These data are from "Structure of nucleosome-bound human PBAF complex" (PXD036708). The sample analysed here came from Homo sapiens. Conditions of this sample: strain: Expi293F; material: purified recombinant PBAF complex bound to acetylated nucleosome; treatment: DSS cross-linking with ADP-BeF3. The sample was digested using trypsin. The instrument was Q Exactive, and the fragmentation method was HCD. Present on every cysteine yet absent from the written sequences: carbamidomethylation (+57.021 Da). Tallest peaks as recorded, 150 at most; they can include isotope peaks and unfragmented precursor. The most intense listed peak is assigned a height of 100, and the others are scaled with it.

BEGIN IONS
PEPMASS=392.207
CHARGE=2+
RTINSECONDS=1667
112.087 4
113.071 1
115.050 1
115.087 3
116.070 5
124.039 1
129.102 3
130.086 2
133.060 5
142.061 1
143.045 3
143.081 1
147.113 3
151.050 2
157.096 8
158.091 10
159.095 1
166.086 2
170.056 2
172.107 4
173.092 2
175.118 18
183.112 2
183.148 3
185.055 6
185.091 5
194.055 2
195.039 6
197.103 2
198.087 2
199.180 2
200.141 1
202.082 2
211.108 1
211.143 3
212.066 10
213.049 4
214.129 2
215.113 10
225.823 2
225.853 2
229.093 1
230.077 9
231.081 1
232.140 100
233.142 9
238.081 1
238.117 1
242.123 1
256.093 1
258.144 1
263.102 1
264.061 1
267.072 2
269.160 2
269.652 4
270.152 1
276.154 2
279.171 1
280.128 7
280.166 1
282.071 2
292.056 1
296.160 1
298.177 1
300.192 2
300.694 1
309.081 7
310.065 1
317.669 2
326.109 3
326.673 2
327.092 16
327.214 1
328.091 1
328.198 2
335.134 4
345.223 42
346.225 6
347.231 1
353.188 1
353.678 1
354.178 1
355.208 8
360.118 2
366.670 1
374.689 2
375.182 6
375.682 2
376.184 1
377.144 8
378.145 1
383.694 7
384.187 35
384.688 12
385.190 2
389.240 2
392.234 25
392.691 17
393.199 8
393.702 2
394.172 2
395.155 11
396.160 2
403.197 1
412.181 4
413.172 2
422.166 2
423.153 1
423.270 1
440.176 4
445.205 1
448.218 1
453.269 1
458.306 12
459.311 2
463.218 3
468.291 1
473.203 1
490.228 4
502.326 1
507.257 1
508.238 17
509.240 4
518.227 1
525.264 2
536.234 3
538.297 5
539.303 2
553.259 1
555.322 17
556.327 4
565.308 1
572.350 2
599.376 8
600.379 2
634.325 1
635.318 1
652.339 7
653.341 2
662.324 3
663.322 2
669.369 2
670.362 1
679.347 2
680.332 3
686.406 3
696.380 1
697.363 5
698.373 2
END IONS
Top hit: D[-18.0106]NNLLGR
Confidence: probable, 90%
Next best: n/a
Modifications: dehydration on D1; Chemical formula: C32H54N12O11; Calculated mass: 782.4035 Da; Share of listed intensity explained: 41%; Measured neutral mass: 782.399 Da
Peak identities:
112.087 Imm-R-17
158.091 y1-17
159.095 y1-17 iso1
175.118 y1
194.055 b2-18
195.039 b2-17
212.066 b2
214.129 y2-18
215.113 y2-17
229.093 internal-NN
232.140 y2
233.142 y2 iso1
309.081 b3-17
326.109 b3
327.214 y3-18
328.198 y3-17
345.223 y3
346.225 y3 iso1
347.231 y3 iso2
383.694 p-17^2+
422.166 b4-17
458.306 y4
459.311 y4 iso1
555.322 y5-17
556.327 y5-17 iso1
572.350 y5
669.369 y6-17